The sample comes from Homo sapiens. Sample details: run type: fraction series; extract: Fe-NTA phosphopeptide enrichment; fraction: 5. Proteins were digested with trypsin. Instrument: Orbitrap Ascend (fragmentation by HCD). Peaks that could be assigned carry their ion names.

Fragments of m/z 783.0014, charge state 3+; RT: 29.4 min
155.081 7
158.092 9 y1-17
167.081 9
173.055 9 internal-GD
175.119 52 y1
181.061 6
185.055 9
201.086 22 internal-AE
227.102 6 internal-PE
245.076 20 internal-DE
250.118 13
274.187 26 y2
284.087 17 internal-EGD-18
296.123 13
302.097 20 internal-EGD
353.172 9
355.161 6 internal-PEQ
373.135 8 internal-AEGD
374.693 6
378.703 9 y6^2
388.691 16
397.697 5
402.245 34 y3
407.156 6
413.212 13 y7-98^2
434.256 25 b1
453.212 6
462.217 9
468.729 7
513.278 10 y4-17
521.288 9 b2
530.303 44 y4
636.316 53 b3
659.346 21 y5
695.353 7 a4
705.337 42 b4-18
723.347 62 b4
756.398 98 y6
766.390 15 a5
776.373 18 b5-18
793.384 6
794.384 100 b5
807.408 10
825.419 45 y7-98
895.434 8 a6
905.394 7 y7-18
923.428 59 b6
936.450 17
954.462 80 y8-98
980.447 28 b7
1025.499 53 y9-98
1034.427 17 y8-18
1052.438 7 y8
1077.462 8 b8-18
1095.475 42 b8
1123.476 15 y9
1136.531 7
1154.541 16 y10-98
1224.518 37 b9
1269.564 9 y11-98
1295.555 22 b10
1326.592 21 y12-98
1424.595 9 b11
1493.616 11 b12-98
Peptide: [+304.2071]-ESDSAEGDEAES[+79.9663]PEQQVR (prob. 99%)
Modified residues: a TMTpro tag on the N-terminus and phosphorylation on S12
Elemental formula: C84[13C]7H145N24[15N]2O44P
Cleavages seen: 17 of 17
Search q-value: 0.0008
Protein: DENN domain-containing protein 1A (DENND1A, Q8TEH3)
Protein's organism: Homo sapiens
Order not fixed by the main ion series: none